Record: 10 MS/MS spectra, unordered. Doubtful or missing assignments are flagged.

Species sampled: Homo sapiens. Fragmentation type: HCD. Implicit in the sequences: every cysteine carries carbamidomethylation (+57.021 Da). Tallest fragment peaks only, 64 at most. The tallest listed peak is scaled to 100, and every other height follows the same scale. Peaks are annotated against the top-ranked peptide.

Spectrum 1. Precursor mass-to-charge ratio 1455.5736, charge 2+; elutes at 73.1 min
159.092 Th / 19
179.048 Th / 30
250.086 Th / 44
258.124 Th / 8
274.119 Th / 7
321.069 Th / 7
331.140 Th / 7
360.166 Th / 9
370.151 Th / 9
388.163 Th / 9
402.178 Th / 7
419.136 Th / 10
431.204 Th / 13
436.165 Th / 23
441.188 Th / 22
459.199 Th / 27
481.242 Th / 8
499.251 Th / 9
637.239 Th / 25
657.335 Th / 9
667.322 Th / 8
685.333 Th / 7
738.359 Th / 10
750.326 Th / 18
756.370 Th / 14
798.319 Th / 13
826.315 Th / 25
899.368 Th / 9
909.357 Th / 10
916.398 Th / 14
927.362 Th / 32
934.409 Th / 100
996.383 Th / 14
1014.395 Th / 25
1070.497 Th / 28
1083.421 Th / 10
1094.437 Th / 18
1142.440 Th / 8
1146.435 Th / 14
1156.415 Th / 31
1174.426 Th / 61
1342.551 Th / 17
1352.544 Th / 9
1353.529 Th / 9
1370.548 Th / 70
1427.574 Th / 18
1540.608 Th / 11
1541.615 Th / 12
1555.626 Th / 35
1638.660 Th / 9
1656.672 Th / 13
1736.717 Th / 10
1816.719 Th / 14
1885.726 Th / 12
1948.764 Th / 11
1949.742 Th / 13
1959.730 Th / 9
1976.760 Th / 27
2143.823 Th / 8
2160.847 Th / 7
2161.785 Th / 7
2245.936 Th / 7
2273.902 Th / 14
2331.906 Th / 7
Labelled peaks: 179.048 [y1 +C], 250.086 [y2 +A], 436.165 [y3 +W], 637.239 [y6 +GGS], 750.326 [y7 +L], 934.409 [y9 +PS], 1094.437 [y10 +C], 1540.608 [y14], 1736.717 [y16 +PV], 826.315 [b7], 927.362 [b8 +T], 1014.395 [b9 +S], 1174.426 [b10 +C], 1370.548 [b12 +PV], 1427.574 [b13 +G], 1555.626 [b14 +Q], 1656.672 [b15 +T], 1816.719 [b16 +C], 2273.902 [b20], 916.398 [y9-H2O], 909.357 [b8-H2O], 996.383 [b9-H2O], 1156.415 [b10-H2O], 1352.544 [b12-H2O], 1353.529 [b12-NH3], 1638.660 [b15-H2O], 798.319 [a7], 899.368 [a8], 1146.435 [a10], 1342.551 [a12], 258.124 [int WA], 274.119 [int SW], 321.069 [int CC], 331.140 [int GSW], 388.163 [int GGSW], 402.178 [int GSWA], 499.251 [int PSLGGS], 159.092 [imm W], 1541.615 [y14 isotope]
Candidate sequences:
#1 DIGCDQHTSCPVGQTCCPSLGGSWAC | high
Modifications: only the fixed ones
Cleavages seen: 15 of 25
Protein match: Progranulin (GRN, P28799)
Taxon: Homo sapiens
Neutral mass: 2909.133 Da

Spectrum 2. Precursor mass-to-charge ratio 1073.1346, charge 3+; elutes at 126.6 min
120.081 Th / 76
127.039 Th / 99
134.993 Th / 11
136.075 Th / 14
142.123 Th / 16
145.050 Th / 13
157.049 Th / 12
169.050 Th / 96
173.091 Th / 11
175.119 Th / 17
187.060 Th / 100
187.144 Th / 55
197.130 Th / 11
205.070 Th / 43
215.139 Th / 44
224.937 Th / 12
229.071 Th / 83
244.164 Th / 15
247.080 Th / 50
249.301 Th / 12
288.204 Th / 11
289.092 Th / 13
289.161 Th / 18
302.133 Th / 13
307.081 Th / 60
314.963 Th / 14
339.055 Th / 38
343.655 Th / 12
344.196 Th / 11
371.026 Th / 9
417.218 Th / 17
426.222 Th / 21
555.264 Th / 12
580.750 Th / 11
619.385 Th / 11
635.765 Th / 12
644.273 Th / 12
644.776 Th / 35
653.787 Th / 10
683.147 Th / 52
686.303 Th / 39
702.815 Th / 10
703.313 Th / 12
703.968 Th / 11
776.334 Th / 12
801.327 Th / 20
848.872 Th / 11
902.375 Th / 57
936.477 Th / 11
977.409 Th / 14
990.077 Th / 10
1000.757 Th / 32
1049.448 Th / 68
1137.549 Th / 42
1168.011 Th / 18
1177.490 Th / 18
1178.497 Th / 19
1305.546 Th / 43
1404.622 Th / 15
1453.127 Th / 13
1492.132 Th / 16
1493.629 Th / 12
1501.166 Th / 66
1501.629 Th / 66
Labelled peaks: 175.119 [y1 +R], 289.161 [y2 +N], 426.222 [y3 +H], 555.264 [y4 +E], 686.303 [y5 +M], 343.655 [y5++], 801.327 [y6 +D], 902.375 [y7 +T], 1049.448 [y8 +F], 1177.490 [y9 +Q], 1305.546 [y10 +Q], 1404.622 [y11 +V], 702.815 [y11++], 580.750 [y9-NH3++], 644.273 [y10-H2O++], 644.776 [y10-NH3++], 1501.629 [y25-NH3++], 302.133 [int AET], 120.081 [imm F], 703.313 [y11++ isotope], 1178.497 [y9 isotope]
Candidate sequences:
#1 TPGCEAEAETEAICFFVQQFTDMEHNR | fairly high
Modifications: only the fixed ones
Cleavages seen: 11 of 26
Protein match: Fatty acid synthase (FASN, P49327)
Taxon: Homo sapiens
Neutral mass: 3216.382 Da

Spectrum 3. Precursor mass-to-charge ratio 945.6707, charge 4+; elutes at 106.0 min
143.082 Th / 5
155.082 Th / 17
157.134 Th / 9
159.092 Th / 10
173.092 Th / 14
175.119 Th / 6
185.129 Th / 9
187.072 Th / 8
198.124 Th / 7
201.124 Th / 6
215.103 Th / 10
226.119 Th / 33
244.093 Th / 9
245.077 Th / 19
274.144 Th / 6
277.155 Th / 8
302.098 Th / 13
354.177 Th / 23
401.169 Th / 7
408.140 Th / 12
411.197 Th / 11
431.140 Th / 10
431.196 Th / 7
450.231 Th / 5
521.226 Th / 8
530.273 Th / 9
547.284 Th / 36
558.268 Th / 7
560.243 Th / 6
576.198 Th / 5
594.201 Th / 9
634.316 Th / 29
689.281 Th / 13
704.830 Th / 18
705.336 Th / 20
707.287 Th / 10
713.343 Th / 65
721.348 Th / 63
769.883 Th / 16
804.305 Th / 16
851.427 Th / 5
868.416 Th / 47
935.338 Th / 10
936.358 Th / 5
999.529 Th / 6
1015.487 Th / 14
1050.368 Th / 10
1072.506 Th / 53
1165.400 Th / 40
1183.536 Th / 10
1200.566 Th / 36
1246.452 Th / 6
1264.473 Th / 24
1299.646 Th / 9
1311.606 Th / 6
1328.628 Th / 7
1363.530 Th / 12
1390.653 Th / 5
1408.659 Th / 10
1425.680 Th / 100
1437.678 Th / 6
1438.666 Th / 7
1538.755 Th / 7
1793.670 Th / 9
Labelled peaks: 175.119 [y1 +R], 450.231 [y4 +STS], 547.284 [y5 +P], 274.144 [y5++], 634.316 [y6 +S], 721.348 [y7 +S], 868.416 [y8 +F], 1015.487 [y9 +F], 1072.506 [y10 +G], 1200.566 [y11 +Q], 1328.628 [y12 +Q], 1425.680 [y13 +P], 713.343 [y13++], 1538.755 [y14 +I], 769.883 [y14++], 431.196 [b7++], 1183.536 [y11-NH3], 1311.606 [y12-NH3], 1408.659 [y13-NH3], 704.830 [y13-NH3++], 157.134 [int AL-CO], 185.129 [int AL], 187.072 [int DA], 198.124 [int PQ-CO], 215.103 [int DV], 226.119 [int PQ], 245.077 [int DE], 277.155 [int YL], 302.098 [int DAD], 354.177 [int PQQ], 401.169 [int VDAD], 408.140 [int DEY], 411.197 [int PQQG], 431.140 [int DADE], 521.226 [int DEYL], 558.268 [int PQQGF], 705.336 [int PQQGFF]
Candidate sequences:
#1 RALM(+15.99)DEEDMDDVVDADEYLIPQQGFFSSPSTSR | low
#2 RALMDEEDM(+15.99)DDVVDADEYLIPQQGFFSSPSTSR | low
Same sequence; the site is what is uncertain.
Protein match: Epidermal growth factor receptor (EGFR, P00533)
Taxon: Homo sapiens
Neutral mass: 3778.654 Da

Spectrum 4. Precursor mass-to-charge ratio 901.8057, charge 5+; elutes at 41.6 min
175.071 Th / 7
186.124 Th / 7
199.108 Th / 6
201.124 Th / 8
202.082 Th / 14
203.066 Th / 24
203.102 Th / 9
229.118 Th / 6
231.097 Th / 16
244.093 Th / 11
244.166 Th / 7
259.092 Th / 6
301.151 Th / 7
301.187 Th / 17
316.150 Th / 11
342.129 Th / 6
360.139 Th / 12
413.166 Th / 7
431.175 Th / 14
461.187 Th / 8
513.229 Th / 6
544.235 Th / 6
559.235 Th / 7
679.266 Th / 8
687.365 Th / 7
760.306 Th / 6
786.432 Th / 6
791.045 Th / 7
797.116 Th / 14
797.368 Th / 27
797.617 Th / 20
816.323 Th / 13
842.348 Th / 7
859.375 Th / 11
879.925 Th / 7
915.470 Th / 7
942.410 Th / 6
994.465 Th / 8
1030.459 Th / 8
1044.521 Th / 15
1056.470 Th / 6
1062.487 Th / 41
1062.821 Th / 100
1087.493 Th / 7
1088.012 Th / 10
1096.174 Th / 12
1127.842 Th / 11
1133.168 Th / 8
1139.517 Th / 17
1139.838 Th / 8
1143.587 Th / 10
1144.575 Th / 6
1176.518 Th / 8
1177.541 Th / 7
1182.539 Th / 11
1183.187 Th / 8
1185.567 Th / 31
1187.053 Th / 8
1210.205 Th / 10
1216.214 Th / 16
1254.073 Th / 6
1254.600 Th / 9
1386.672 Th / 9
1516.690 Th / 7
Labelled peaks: 244.166 [y2 +PK], 301.187 [y3 +G], 687.365 [y6 +KEE], 786.432 [y7 +V], 915.470 [y8 +E], 1044.521 [y9 +E], 1143.587 [y10 +V], 1386.672 [y12 +NE], 994.465 [y17++], 1087.493 [y19++ +AD], 1185.567 [y21++ +PV], 1062.487 [y28+++], 1096.174 [y29+++ +T], 203.066 [b2 +SD], 316.150 [b3 +L], 431.175 [b4 +D], 559.235 [b5 +Q], 760.306 [b7 +SN], 859.375 [b8 +V], 1254.600 [y11-H2O], 413.166 [b4-H2O], 842.348 [b8-NH3], 942.410 [b9-H2O], 175.071 [a2], 301.151 [int SNV], 342.129 [int TEE-H2O], 360.139 [int TEE], 461.187 [int TEET], 679.266 [int PEGEEH], 1062.821 [y28+++ isotope]
Candidate sequences:
#1 SDLDQSNVTEETPEGEEHHPVADTENKENEVEEVKEEGPK picked at isotope +1 | fairly high
Modifications: none
Cleavages seen: 19 of 39
Protein match: SERPINE1 mRNA-binding protein 1 (SERBP1, Q8NC51)
Taxon: Homo sapiens
Neutral mass: 4503.992 Da (M+1 peak)

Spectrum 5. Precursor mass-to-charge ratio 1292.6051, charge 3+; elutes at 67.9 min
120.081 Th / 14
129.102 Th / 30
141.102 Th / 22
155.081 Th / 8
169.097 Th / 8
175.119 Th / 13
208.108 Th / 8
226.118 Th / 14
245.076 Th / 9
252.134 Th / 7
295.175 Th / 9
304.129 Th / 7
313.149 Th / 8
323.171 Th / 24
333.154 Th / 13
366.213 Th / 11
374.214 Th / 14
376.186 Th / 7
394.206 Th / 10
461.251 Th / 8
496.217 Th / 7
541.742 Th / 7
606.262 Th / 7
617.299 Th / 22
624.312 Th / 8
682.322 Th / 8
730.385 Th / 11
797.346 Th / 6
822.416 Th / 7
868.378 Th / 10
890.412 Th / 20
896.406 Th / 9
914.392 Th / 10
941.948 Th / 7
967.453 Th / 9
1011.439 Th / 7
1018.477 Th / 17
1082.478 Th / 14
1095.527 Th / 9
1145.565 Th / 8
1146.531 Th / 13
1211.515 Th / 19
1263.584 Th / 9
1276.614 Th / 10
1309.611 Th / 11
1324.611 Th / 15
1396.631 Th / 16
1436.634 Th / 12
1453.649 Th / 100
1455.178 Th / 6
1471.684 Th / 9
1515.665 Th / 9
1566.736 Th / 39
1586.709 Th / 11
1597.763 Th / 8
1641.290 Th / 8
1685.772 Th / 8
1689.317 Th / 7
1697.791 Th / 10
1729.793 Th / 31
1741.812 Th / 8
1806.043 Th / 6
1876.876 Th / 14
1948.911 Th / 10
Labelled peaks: 175.119 [y1 +R], 374.214 [y3 +AQ], 252.134 [y4++ +E], 617.299 [y5 +N], 730.385 [y6 +I], 890.412 [y7 +C], 1018.477 [y8 +Q], 1146.531 [y9 +Q], 1309.611 [y10 +Y], 1396.631 [y11 +S], 1453.649 [y12 +G], 1566.736 [y13 +I], 1729.793 [y14 +Y], 1876.876 [y15 +F], 1095.527 [y18++ +KNA], 1697.791 [y30++], 169.097 [b2 +AP], 226.118 [b3 +G], 323.171 [b4 +P], 394.206 [b5 +A], 682.322 [b9], 868.378 [b11 +GE], 967.453 [b12 +V], 1082.478 [b13 +D], 1211.515 [b14 +E], 1324.611 [b15 +L], 1471.684 [b16 +F], 1586.709 [b17 +D], 1685.772 [b18 +V], 1436.634 [y12-NH3], 208.108 [b3-H2O], 141.102 [a2], 295.175 [a4], 366.213 [a5], 155.081 [int PG], 245.076 [int DE], 313.149 [int GPAS], 333.154 [int NAF], 376.186 [int LFD], 461.251 [int KNAF], 496.217 [int NAFY], 120.081 [imm F]
Candidate sequences:
#1 APGPASGGSGEVDELFDVKNAFYIGSYQQCINEAQR picked at isotope +1 | medium
#2 APGPASGGSGEVDELFDVKN(+0.98)AFYIGSYQQCINEAQR | very low
Either deamidation, or the instrument picked a heavier isotope.
Protein match: Coatomer subunit epsilon (COPE, O14579)
Taxon: Homo sapiens
Neutral mass: 3874.793 Da (M+1 peak)

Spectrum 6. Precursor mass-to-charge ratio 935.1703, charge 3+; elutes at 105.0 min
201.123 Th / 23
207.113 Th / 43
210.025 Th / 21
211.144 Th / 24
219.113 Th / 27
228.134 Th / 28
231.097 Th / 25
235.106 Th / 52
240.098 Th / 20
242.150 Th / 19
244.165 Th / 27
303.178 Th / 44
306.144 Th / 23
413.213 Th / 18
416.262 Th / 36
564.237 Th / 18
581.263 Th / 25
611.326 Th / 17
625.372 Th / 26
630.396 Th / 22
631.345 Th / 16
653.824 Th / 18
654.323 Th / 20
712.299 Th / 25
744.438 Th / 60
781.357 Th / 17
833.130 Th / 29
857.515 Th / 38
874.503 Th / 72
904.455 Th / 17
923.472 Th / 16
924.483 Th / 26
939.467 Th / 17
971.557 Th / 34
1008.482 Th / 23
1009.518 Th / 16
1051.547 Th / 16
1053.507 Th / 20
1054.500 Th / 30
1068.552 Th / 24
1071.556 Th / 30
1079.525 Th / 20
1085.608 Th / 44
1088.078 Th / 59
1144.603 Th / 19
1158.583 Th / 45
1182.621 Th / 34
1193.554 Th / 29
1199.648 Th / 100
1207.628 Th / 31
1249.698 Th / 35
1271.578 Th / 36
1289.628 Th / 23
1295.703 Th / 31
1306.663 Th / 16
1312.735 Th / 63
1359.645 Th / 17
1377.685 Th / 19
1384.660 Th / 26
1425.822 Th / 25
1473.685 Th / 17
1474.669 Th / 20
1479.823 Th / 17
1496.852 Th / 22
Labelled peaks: 303.178 [y2 +QR], 416.262 [y3 +I], 630.396 [y5 +TL], 744.438 [y6 +N], 857.515 [y7 +L], 971.557 [y8 +N], 1085.608 [y9 +N], 1199.648 [y10 +N], 1312.735 [y11 +L], 1425.822 [y12 +I], 1496.852 [y13 +A], 219.113 [b2 +AF], 306.144 [b3 +S], 781.357 [b7], 1008.482 [b10 +GGL], 1079.525 [b11 +A], 1193.554 [b12 +N], 1306.663 [b13 +I], 1377.685 [b14 +A], 1182.621 [y10-NH3], 1295.703 [y11-NH3], 1479.823 [y13-NH3], 564.237 [b5-H2O], 1289.628 [b13-NH3], 207.113 [int FS-CO], 228.134 [int NI], 235.106 [int FS], 242.150 [int IQ]
Candidate sequences:
#1 AFSFEAQGGLANIAILNNNLNTLIQR picked at isotope +1 | fairly high
Modifications: none
Cleavages seen: 17 of 25
Protein match: HLA class II histocompatibility antigen, DP alpha 1 chain (HLA-DPA1, P20036)
Taxon: Homo sapiens
Neutral mass: 2802.489 Da (M+1 peak)

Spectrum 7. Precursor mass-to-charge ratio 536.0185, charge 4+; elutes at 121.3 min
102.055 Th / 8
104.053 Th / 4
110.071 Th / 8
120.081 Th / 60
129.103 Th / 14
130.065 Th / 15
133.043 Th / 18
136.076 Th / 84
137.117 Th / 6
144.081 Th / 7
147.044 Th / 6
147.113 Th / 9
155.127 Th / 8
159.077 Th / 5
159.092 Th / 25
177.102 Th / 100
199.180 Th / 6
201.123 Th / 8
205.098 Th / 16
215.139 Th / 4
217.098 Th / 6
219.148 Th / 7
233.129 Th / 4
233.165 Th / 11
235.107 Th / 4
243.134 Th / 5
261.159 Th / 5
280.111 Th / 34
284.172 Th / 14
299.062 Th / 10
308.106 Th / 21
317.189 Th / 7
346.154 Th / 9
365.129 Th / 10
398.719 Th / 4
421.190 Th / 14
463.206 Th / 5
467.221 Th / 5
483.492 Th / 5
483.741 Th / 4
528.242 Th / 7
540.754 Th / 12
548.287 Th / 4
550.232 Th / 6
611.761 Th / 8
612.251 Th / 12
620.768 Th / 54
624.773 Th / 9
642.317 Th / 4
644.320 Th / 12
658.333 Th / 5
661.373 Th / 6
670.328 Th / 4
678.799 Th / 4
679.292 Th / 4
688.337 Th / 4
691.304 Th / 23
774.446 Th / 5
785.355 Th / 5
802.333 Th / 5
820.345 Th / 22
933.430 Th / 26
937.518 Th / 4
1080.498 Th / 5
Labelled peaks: 147.113 [y1 +K], 284.172 [y2 +H], 528.242 [y4 +ED], 691.304 [y5 +Y], 346.154 [y5++], 820.345 [y6 +E], 933.430 [y7 +L], 467.221 [y7++], 1080.498 [y8 +F], 540.754 [y8++], 620.768 [y9++ +C], 463.206 [y10+++ +F], 129.103 [y1-H2O], 802.333 [y6-H2O], 611.761 [y9-H2O++], 612.251 [y9-NH3++], 177.102 [int GF-CO], 205.098 [int GF], 215.139 [int LE-CO], 233.165 [int FL-CO], 243.134 [int LE], 261.159 [int FL], 280.111 [int FC-CO], 308.106 [int FC], 365.129 [int GFC], 421.190 [int CFL], 550.232 [int CFLE], 102.055 [imm E], 110.071 [imm H], 120.081 [imm F], 133.043 [imm C(cam)], 136.076 [imm Y]
Candidate sequences:
#1 (+42.01)-KKKNRGFCFLEYEDHK | fairly high
Modifications: acetylation on the N-terminus
Cleavages seen: 9 of 15
Neutral mass: 2140.045 Da

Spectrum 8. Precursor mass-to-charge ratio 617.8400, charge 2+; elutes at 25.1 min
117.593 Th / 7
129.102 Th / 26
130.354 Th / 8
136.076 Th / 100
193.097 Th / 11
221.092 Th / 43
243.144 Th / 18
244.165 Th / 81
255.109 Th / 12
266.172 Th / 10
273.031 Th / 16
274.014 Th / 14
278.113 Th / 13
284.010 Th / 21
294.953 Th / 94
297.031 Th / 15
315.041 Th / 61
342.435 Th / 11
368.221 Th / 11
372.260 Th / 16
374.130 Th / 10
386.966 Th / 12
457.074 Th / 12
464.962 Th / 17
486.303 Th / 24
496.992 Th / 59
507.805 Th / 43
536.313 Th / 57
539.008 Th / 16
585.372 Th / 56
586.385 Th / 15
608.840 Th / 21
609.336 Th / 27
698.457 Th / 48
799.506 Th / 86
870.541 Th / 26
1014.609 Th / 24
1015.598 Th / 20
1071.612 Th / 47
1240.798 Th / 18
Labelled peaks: 244.165 [y2 +PK], 372.260 [y3 +K], 486.303 [y4 +N], 585.372 [y5 +V], 698.457 [y6 +I], 799.506 [y7 +T], 870.541 [y8 +A], 1014.609 [y10 +GS], 507.805 [y10++], 1071.612 [y11 +G], 536.313 [y11++], 221.092 [b2 +YG], 278.113 [b3 +G], 129.102 [y1-H2O], 193.097 [a2], 608.840 [p-H2O++], 609.336 [p-NH3++], 243.144 [int NK], 136.076 [imm Y]
Candidate sequences:
#1 YGGSATIVNKPK | fairly high
Modifications: none
Cleavages seen: 10 of 11
Protein match: Transmembrane and coiled-coil domain protein 3 (TMCC3, Q9ULS5)
Taxon: Homo sapiens
Neutral mass: 1233.665 Da

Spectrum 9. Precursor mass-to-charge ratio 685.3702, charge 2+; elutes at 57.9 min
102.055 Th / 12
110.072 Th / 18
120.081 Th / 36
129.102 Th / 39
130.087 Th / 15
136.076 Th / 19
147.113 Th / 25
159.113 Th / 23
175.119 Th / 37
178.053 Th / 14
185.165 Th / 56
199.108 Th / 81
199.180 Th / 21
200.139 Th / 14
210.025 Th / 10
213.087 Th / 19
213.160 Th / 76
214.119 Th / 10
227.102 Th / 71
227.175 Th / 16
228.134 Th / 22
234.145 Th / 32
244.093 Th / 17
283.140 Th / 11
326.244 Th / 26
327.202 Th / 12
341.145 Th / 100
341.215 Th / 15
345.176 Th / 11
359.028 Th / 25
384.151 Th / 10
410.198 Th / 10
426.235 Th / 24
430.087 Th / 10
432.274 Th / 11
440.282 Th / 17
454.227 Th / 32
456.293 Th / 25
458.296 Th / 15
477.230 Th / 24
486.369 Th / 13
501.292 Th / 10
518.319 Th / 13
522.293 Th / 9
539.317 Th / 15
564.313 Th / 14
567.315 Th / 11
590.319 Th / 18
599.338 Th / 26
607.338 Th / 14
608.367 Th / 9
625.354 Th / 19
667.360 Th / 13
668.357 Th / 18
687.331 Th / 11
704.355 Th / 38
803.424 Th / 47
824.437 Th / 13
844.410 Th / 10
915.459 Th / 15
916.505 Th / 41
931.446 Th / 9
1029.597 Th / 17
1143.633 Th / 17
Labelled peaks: 147.113 [y1 +K], 234.145 [y2 +S], 477.230 [y4 +NE], 590.319 [y5 +L], 704.355 [y6 +N], 803.424 [y7 +V], 916.505 [y8 +L], 1029.597 [y9 +L], 1143.633 [y10 +N], 227.102 [b2 +PE], 341.145 [b3 +N], 454.227 [b4 +L], 567.315 [b5 +L], 129.102 [y1-H2O], 130.087 [y1-NH3], 345.176 [y3-H2O], 687.331 [y6-NH3], 199.108 [a2], 426.235 [a4], 539.317 [a5], 326.244 [int LLV], 327.202 [int LVN], 341.215 [int NLL], 102.055 [imm E]
Candidate sequences:
#1 PENLLVNLNESK | high
Modifications: none
Cleavages seen: 9 of 11
Protein match: Protein transport protein Sec24A (SEC24A, O95486)
Taxon: Homo sapiens
Neutral mass: 1368.726 Da

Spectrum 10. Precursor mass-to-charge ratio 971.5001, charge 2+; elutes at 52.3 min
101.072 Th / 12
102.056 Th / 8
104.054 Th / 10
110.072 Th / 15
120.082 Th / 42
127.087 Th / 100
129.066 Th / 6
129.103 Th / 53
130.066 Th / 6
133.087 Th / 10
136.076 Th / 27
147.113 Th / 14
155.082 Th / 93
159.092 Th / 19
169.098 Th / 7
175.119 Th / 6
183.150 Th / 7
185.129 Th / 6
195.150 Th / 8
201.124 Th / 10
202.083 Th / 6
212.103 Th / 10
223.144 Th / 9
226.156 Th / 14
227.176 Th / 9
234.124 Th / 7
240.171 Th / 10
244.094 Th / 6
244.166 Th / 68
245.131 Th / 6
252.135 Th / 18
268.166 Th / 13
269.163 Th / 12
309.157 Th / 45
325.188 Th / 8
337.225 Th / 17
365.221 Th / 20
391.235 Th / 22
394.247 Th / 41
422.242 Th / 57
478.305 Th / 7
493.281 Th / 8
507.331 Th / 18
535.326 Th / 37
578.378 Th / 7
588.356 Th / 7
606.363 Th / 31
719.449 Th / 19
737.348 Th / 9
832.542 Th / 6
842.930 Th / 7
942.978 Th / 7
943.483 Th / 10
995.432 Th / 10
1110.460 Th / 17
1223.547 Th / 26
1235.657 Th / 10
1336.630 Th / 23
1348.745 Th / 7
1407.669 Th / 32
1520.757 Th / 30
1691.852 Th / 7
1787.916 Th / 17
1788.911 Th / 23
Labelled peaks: 147.113 [y1 +K], 244.166 [y2 +P], 391.235 [y3 +F], 737.348 [y5 +CW], 995.432 [y7 +EE], 1110.460 [y8 +D], 1223.547 [y9 +L], 1336.630 [y10 +L], 1407.669 [y11 +A], 1520.757 [y12 +L], 1787.916 [y15 +PGI], 942.978 [y16++ +P], 155.082 [b2 +GP], 252.135 [b3 +P], 309.157 [b4 +G], 422.242 [b5 +I], 535.326 [b6 +L], 606.363 [b7 +A], 719.449 [b8 +L], 129.103 [y1-H2O], 226.156 [y2-H2O], 234.124 [b3-H2O], 588.356 [b7-H2O], 127.087 [a2], 394.247 [a5], 507.331 [a6], 185.129 [int LA], 227.176 [int IL], 245.131 [int FP], 268.166 [int PGI], 365.221 [int PPGI], 478.305 [int PPGIL], 102.056 [imm E], 120.082 [imm F], 159.092 [imm W], 943.483 [y16++ isotope], 1788.911 [y15 isotope]
Candidate sequences:
#1 GPPGILALLDEECWFPK | high
Modifications: only the fixed ones
Cleavages seen: 14 of 16
Protein match: Myosin-9 (MYH9, P35579)
Taxon: Homo sapiens
Neutral mass: 1940.986 Da